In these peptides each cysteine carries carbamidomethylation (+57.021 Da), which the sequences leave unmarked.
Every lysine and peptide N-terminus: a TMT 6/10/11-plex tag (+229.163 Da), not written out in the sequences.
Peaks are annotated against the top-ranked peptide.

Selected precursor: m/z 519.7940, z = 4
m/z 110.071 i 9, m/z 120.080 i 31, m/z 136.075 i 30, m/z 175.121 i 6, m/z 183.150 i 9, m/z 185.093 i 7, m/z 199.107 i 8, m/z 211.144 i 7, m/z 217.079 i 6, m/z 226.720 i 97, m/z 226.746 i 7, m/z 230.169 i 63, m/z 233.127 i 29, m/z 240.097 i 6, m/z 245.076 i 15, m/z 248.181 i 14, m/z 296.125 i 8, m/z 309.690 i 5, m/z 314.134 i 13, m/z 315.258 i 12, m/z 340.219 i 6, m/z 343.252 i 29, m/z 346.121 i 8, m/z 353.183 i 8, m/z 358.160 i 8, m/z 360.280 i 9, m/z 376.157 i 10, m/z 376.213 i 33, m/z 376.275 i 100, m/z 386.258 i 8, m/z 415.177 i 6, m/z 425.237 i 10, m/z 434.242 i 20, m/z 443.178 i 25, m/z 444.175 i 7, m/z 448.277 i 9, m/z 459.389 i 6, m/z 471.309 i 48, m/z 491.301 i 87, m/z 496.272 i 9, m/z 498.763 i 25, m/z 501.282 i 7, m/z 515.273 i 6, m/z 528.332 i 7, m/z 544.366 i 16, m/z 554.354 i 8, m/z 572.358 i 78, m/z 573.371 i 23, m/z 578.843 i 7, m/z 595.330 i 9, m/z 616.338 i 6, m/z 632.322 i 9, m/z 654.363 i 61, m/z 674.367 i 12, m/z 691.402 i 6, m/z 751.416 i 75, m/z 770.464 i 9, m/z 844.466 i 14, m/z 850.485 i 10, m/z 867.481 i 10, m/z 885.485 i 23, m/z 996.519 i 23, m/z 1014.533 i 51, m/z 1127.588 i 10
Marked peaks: 376.275 [y1]; 491.301 [y2]; 572.358 [b3]; 751.416 [y4]; 230.169 [tag ion]; 654.363 [y3]; 1014.533 [b7]; 471.309 [b2]; 376.213 [y4²⁺]; 136.075 [immonium Y]; 343.252 [b1]; 443.178 [internal PTDE]; 996.519 [b7-H2O]; 885.485 [b6]; 573.371 [b3 M+1]; 544.366 [a3]; 245.076 [internal DE]; 314.134 [internal PTD]; 315.258 [a1]; 850.485 [y5]; 770.464 [b5]; 199.107 [internal TP]; 346.121 [internal TDE]; 296.125 [internal PTD-H2O]; 554.354 [b3-H2O]; 358.160 [internal DEI]; 444.175 [internal PTDE M+1]; 217.079 [internal TD]; 415.177 [internal TPTD]
Suggested sequence: IQTPTDEIVVPYDK [99%]
Modified residues: only the fixed ones | Molecular formula: C89[13C]8H156N18[15N]2O29 | Precursor mass error: -4.2 ppm | Intensity explained: 66% | Bonds covered: 11 of 13 | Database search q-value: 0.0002 | Observed mass: 2075.147 Da

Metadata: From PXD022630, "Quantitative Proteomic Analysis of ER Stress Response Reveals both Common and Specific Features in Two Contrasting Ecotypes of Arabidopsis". The sample material stems from Arabidopsis thaliana. Proteins were digested with trypsin. Peptides were fragmented with HCD and the spectra were recorded on Q Exactive.